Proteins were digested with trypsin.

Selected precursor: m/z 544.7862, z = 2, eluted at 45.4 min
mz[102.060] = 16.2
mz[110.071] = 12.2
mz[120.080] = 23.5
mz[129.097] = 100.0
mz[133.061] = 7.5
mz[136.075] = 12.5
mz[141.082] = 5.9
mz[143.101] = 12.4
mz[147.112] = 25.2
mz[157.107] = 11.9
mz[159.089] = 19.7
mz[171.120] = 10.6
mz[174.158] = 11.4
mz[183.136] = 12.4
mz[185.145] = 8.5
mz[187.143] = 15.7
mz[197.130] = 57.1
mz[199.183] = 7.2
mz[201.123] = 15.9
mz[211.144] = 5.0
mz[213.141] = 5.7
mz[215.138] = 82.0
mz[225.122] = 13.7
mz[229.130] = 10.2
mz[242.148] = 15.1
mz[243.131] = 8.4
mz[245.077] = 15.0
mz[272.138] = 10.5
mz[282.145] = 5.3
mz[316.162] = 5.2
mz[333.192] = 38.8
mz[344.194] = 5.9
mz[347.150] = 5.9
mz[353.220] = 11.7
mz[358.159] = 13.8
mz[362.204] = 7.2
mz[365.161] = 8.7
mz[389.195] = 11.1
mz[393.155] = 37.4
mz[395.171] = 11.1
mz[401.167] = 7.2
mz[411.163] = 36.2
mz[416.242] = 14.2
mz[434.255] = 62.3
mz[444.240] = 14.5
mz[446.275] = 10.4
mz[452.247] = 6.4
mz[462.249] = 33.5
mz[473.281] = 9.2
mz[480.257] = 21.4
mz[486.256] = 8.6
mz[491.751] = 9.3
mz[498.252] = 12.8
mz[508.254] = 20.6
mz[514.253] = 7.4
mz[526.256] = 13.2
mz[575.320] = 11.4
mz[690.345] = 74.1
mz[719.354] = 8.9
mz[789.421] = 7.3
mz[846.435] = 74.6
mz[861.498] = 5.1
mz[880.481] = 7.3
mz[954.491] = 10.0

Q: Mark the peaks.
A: 147.112 -> y1, 333.192 -> y2, 446.275 -> y3, 575.320 -> y4, 690.345 -> y5, 789.421 -> y6, 846.435 -> y7, 480.257 -> y8^2, 243.131 -> b2, 514.253 -> b5, 316.162 -> y2-17, 225.122 -> b2-18, 282.145 -> b3-18, 215.138 -> a2, 486.256 -> a5, 358.159 -> internal-DEL, 401.167 -> internal-GVDE, 159.089 -> imm W

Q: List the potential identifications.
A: EIGVDELWK
Confidence in the match: almost certain, 99%
Alternative assignments: none in contention

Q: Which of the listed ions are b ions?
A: b2 and b5.